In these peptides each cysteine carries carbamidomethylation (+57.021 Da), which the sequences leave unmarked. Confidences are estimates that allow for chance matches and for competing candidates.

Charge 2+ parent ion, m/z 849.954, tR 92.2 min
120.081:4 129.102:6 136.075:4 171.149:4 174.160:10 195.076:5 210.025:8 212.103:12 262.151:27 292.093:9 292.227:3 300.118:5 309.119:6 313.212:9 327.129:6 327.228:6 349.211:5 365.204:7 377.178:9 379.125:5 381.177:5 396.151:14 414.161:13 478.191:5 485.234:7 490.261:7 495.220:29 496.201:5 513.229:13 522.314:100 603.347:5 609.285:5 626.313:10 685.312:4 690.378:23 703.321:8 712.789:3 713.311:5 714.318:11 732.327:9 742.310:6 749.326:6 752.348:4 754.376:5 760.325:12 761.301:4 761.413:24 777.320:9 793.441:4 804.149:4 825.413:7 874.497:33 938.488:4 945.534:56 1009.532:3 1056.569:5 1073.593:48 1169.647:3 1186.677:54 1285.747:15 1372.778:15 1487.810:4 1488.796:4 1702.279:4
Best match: NPDSVLQALASLIDSR (confidence 0.99)
Mods: none
Molecular formula: C72H123N21O26
Cleavages seen: 13 of 15
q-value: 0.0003
Source protein: Msb2p (MSB2, A0A1D8PGF8)
Stretches of unproven order: N1-P2, S15-R16
Fragment ions:
120.081 4 unknown
129.102 6 unknown
136.075 4 unknown
171.149 4 unknown
174.160 10 unknown
195.076 5 b2-NH3
210.025 8 unknown
212.103 12 b2
262.151 27 y2
292.093 9 unknown
292.227 3 unknown
300.118 5 int PDS
309.119 6 b3-H2O
313.212 9 unknown
327.129 6 b3
327.228 6 unknown
349.211 5 unknown
365.204 7 unknown
377.178 9 y3
379.125 5 unknown
381.177 5 unknown
396.151 14 b4-H2O
414.161 13 b4
478.191 5 unknown
485.234 7 a5
490.261 7 y4
495.220 29 b5-H2O
496.201 5 b5-NH3
513.229 13 b5
522.314 100 unknown
603.347 5 y5
609.285 5 b6-NH3
626.313 10 b6
685.312 4 unknown
690.378 23 y6
703.321 8 unknown
712.789 3 unknown
713.311 5 unknown
714.318 11 unknown
732.327 9 unknown
742.310 6 unknown
749.326 6 unknown
752.348 4 unknown
754.376 5 b7
760.325 12 unknown
761.301 4 unknown
761.413 24 y7
777.320 9 unknown
793.441 4 unknown
804.149 4 unknown
825.413 7 b8
874.497 33 y8
938.488 4 b9
945.534 56 y9
1009.532 3 b10
1056.569 5 y10-NH3
1073.593 48 y10
1169.647 3 y11-NH3
1186.677 54 y11
1285.747 15 y12
1372.778 15 y13
1487.810 4 y14
1488.796 4 unknown
1702.279 4 unknown

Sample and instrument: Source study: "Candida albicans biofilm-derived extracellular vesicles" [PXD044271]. The sample derives from Candida albicans. Recorded for this sample: strain: SC5314; material: biofilm-derived extracellular vesicles; medium: RPMI 1640 with HEPES; time: 48 h biofilm growth. Protein digestion was performed with trypsin. The peptides were measured on Q Exactive HF.